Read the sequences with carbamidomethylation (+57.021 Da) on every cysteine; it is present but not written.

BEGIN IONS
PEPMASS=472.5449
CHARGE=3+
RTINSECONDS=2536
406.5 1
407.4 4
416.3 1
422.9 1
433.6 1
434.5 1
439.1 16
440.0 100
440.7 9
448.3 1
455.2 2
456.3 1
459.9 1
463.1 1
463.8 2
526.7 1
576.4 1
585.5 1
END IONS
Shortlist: {"S(+79.97)PAEAKS(+79.97)PIEVK": 0.90}
Calculated monoisotopic mass: 1414.6146 Da | Precursor mass error: -1.2 ppm | Explained intensity: 76% | Protein: Neurofilament heavy polypeptide (Nefh, P19246) | Organism: Mus musculus | Observed mass: 1414.613 Da | Residues the ladder does not order: S1-A5, K6-K12
Fragment annotation: 407.4 b7-H2O^2+; 440.0 precursor-H3PO4^3+; 440.7 y7^2+

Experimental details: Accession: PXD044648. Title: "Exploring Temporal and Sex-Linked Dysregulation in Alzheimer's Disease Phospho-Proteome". The material is from Mus musculus. Sample conditions: material: hippocampus; time: 9 months of age; extract: TiO2-enriched phosphopeptides. enzyme=trypsin. The peptide ions were fragmented by CID; the mass spectrometer was LTQ Orbitrap Elite. Low-resolution MS/MS; allow 0.5 m/z on fragment masses.